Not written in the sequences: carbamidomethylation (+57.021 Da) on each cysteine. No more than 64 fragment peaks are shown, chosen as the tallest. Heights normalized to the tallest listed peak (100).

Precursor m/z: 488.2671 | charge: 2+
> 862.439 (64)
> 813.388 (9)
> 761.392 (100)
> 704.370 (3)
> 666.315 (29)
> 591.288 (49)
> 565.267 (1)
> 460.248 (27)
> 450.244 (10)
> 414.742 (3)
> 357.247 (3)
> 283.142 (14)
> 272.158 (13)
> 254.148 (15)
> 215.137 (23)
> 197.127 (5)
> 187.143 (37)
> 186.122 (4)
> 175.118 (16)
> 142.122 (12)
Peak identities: y_1 at 175.118 | y_4 at 460.248 | y_5 at 591.288 | y_6 at 704.370 | y_7 at 761.392 | y_8 at 862.439 | b_2 at 215.137 | b_3 at 272.158 | b_2-18 at 197.127 | b_3-18 at 254.148 | a_2 at 187.143
Leading candidate: ITGLMGVER
Probability: 99%
Could also be: -
Modified residues: none; Monoisotopic mass: 974.5219 Da; Matched intensity: 80%; Observed mass: 974.520 Da

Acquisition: Proteolysis: trypsin. Spectra were acquired on Q Exactive HF.